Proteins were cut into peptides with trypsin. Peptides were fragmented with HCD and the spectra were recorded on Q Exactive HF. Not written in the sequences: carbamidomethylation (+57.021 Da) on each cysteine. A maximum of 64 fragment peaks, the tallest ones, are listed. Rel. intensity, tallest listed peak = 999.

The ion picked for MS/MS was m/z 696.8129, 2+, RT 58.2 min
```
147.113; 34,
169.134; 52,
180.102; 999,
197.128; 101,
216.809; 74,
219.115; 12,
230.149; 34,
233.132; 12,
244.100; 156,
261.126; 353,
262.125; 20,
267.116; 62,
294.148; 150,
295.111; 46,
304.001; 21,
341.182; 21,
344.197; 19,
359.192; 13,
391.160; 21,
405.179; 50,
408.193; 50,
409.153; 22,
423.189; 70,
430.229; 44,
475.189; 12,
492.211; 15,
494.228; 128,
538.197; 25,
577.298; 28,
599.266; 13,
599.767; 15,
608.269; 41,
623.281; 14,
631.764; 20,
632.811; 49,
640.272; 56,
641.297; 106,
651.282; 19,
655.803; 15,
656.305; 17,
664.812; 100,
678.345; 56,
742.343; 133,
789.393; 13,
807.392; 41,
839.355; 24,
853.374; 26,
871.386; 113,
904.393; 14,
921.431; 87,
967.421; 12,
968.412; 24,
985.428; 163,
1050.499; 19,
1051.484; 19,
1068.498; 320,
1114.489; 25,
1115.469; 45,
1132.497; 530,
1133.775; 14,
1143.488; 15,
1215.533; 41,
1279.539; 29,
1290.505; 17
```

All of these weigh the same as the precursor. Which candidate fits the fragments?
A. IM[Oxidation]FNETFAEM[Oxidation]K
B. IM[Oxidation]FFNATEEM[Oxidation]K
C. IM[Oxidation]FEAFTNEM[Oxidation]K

Option A.

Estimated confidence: 0.99
Ion assignments:
147.113	y1
294.148	y2
423.189	y3
494.228	y4
641.297	y5
742.343	y6
871.386	y7
985.428	y8
1132.497	y9
1279.539	y10
640.272	y10++
261.126	b2
408.193	b3
651.282	b5
230.149	y2-CH4SO
359.192	y3-CH4SO
405.179	y3-H2O
430.229	y4-CH4SO
577.298	y5-CH4SO
623.281	y5-H2O
678.345	y6-CH4SO
807.392	y7-CH4SO
853.374	y7-H2O
921.431	y8-CH4SO
967.421	y8-H2O
968.412	y8-NH3
1068.498	y9-CH4SO
1114.489	y9-H2O
1115.469	y9-NH3
1215.533	y10-CH4SO
608.269	y10-CH4SO++
197.128	b2-CH4SO
344.197	b3-CH4SO
233.132	a2
664.812	precursor-CH4SO++
219.115	int FA
267.116	int M[Oxidation]F-CO
295.111	int M[Oxidation]F
391.160	int FNE
409.153	int M[Oxidation]FN
492.211	int FNET
538.197	int M[Oxidation]FNE